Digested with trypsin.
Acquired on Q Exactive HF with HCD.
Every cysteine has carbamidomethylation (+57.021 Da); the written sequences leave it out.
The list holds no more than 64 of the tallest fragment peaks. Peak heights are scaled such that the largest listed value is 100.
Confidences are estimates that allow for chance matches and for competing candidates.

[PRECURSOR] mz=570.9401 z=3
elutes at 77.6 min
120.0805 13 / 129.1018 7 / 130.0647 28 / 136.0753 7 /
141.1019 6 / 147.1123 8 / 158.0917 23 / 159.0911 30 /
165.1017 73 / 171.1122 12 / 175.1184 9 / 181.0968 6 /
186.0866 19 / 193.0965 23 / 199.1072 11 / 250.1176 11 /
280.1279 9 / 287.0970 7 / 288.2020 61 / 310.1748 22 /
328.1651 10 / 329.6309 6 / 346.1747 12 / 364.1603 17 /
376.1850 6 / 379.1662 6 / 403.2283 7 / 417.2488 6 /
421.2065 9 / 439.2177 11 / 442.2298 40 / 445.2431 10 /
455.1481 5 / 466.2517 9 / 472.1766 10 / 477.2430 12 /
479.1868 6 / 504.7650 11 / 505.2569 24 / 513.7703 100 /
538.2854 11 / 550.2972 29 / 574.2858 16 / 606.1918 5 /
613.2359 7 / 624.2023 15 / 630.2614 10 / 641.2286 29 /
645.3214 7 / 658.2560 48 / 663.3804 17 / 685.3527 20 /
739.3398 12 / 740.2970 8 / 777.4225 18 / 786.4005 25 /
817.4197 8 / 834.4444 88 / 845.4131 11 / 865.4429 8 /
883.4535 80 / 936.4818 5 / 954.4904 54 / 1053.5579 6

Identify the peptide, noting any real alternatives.
- NADGNWVAPTFVEYK - secure

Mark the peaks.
{"y1": 147.11, "y2": 310.17, "y3": 439.22, "y4": 538.29, "y5": 685.35, "y6": 786.40, "y7": 883.45, "y7(2+)": 442.23, "y8": 954.49, "y9": 1053.56, "b2": 186.09, "b5": 472.18, "b6": 658.26, "y1-H2O": 129.10, "y3-H2O": 421.21, "y7-H2O": 865.44, "y8-H2O": 936.48, "b5-NH3": 455.15, "b6-NH3": 641.23, "b7-NH3": 740.30, "a2": 158.09, "a6": 630.26, "internal DGN": 287.10, "internal PTF-H2O": 328.17, "internal PTF": 346.17, "internal FVE": 376.19, "internal PTFV": 445.24, "internal PTFVE": 574.29, "immonium F": 120.08, "immonium Y": 136.08, "immonium W": 159.09}

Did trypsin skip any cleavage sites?
Missed cleavages: none.

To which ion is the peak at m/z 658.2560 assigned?
Peak at m/z 658.2560, assigned b6: the first 6 residues (NADGNW), charge 1+.

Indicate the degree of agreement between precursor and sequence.
Error -3.8 ppm vs. calculated m/z 570.9423.

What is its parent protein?
Uncharacterized protein (NVIE_027290, A0A060HPE4), residues 166 to 180.